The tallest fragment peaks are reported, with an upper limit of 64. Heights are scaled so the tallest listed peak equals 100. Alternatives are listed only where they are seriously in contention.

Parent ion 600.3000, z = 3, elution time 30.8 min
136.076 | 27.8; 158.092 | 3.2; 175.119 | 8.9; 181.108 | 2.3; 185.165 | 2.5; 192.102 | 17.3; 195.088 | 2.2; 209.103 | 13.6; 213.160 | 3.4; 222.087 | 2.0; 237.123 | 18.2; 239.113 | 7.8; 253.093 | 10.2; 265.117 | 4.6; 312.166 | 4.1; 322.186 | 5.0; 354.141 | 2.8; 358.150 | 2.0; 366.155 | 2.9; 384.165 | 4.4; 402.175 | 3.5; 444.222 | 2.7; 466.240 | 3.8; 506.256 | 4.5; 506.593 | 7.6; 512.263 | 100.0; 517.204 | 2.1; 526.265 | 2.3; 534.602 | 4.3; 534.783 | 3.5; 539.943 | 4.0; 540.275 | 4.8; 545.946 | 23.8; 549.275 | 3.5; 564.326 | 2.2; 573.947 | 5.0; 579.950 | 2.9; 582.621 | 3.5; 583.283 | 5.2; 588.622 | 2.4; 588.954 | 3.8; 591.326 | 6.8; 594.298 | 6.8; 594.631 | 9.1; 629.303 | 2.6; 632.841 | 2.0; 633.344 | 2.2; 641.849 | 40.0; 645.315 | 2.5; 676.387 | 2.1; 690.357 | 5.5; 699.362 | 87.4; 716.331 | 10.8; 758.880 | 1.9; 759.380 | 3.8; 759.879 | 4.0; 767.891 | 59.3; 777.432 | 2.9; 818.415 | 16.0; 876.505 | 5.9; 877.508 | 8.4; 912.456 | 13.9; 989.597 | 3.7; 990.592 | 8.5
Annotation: y1 +R = 175.119; y4 +YGA = 466.240; y5 +Y = 629.303; y6 +S = 716.331; y8 +PV = 912.456; y9^2+ +R = 534.783; y10^2+ +I = 591.326; y11^2+ +T = 641.849; y12^2+ +D = 699.362; y13^2+ +H = 767.891; y13^3+ = 512.263; y14^2+ +T = 818.415; y14^3+ = 545.946; b2 +YT = 265.117; b3 +H = 402.175; b4 +D = 517.204; b7^2+ +TIR = 444.222; y1-NH3 = 158.092; y9-NH3^2+ = 526.265; y11-H2O^2+ = 632.841; y12-H2O^2+ = 690.357; y13-H2O^2+ = 758.880; y13-NH3^2+ = 759.380; b3-H2O = 384.165; a2 = 237.123; precursor-H2O^3+ = 594.298; int. TH = 239.113; int. HD = 253.093; int. THD = 354.141; Y immonium = 136.076; precursor-H2O^3+ isotope = 594.631; y11-H2O^2+ isotope = 633.344; y13-NH3^2+ isotope = 759.879
Proposed sequence: YTHDTIRPVSYYGAR (confidence 0.99)
Mods: none
Elemental formula: C81H119N23O24
Explained intensity: 78%
Cleavages seen: 11 of 14
Neutral mass: 1797.878 Da
Order not shown by the fragments: P8-V9, Y12-A14

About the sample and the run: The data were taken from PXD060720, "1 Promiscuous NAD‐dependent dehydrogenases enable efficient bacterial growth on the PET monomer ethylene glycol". Taxon: Paracoccus denitrificans SD1. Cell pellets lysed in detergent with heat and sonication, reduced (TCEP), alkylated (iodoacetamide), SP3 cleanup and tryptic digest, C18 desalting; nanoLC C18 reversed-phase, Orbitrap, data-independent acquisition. Recorded for this sample: material: cells. Digestion protease: trypsin. The measurements used Orbitrap Exploris 480 as the mass spectrometer and HCD for fragmentation.